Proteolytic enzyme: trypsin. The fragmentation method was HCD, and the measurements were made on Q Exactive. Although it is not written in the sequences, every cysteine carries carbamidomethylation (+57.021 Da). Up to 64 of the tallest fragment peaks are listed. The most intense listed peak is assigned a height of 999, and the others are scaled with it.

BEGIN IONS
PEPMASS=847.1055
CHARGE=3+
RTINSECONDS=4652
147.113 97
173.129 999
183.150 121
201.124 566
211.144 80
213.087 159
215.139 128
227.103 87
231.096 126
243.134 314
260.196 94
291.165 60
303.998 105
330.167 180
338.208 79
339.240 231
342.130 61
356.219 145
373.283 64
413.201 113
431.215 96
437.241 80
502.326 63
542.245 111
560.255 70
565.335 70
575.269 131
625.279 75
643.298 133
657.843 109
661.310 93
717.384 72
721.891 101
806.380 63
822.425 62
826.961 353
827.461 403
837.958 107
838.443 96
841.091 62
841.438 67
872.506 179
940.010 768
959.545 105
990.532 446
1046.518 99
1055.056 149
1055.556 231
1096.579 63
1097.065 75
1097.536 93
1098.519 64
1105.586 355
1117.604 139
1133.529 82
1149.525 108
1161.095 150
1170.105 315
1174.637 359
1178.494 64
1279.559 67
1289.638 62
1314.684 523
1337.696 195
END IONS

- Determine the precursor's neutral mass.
  The value is 2538.295 Da, the product of (m/z − 1.00728) and 3.

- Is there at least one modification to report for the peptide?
  No modifications to list.

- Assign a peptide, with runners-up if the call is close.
    SLETETPEPLKPTEEENLEILK [0.99]

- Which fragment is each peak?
  147.113 is y1; 260.196 is y2; 373.283 is y3; 502.326 is y4; 1314.684 is y11; 657.843 is y11++; 721.891 is y12++; 826.961 is y14++; 940.010 is y16++; 990.532 is y17++; 1055.056 is y18++; 1105.586 is y19++; 1170.105 is y20++; 201.124 is b2; 330.167 is b3; 431.215 is b4; 560.255 is b5; 661.310 is b6; 1097.536 is b10; 1096.579 is y19-H2O++; 1097.065 is y19-NH3++; 1161.095 is y20-H2O++; 413.201 is b4-H2O; 542.245 is b5-H2O; 643.298 is b6-H2O; 173.129 is a2; 841.438 is precursor-NH3+++; 183.150 is PL-CO internal; 211.144 is PL internal; 213.087 is ET-H2O internal; 215.139 is LE-CO internal; 227.103 is PE internal; 231.096 is ET internal; 243.134 is LE internal; 338.208 is LEI-H2O internal; 339.240 is PLK internal; 356.219 is LEI internal; 437.241 is PEPL internal; 565.335 is PEPLK internal; 827.461 is y14++ iso1; 1055.556 is y18++ iso1

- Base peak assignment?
  m/z 173.129 corresponds to a2, i.e. the first 2 residues (SL), charge 1+, minus CO.

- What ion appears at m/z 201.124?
  Ion: b2. m/z: 201.124. Corresponds to the first 2 residues (SL), charge 1+.